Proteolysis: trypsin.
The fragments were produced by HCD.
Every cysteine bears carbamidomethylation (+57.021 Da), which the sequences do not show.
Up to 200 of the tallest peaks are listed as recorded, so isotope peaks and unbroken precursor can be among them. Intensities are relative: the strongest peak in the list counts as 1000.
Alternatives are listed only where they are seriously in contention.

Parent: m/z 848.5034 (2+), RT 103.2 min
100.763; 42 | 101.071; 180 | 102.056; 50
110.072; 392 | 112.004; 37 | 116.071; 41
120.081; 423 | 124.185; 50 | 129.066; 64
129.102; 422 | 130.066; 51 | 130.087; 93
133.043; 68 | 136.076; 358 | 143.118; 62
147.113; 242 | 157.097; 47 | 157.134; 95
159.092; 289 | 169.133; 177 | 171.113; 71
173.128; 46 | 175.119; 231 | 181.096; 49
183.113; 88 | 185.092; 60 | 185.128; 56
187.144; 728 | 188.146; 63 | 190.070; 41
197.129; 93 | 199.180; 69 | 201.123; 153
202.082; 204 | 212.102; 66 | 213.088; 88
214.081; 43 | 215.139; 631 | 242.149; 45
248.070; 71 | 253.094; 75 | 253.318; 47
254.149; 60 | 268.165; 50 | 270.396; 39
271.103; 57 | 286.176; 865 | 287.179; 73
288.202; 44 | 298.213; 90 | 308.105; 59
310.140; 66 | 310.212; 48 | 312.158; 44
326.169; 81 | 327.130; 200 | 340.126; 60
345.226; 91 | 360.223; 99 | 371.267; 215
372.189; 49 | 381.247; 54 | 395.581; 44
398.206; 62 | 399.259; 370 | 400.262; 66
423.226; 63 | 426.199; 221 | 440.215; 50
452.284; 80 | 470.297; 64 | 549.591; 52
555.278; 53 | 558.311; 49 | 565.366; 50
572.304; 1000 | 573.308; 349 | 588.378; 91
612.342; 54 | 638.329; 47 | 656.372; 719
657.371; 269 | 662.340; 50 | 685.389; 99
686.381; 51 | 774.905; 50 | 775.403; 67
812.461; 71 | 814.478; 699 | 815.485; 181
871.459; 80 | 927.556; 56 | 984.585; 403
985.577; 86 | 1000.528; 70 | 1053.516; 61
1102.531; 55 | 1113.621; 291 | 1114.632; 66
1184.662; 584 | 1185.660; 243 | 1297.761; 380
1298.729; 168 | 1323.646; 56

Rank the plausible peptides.
TIAIIAEGIPEALTRK
Match confidence: 99%
Lower-ranked matches: nothing close

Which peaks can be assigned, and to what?
102.056 Imm-E, 129.102 y1-18, 130.087 y1-17, 147.113 y1, 187.144 a2, 188.146 a2 iso1, 197.129 b2-18, 215.139 b2, 268.165 b3-18, 286.176 b3, 287.179 b3 iso1, 298.213 internal-IAI, 371.267 a4, 381.247 b4-18, 399.259 b4, 400.262 b4 iso1, 565.366 b6-18, 588.378 y5, 814.478 y7, 815.485 y7 iso1, 927.556 y8, 984.585 y9, 1113.621 y10, 1114.632 y10 iso1, 1184.662 y11, 1185.660 y11 iso1, 1297.761 y12

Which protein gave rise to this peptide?
ATP-citrate synthase (ACLY, P53396, Homo sapiens), residues 593 to 608; it is shared, with other genes numbering 1.

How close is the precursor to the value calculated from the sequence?
The deviation from the calculated m/z of 848.5038 is -0.5 ppm.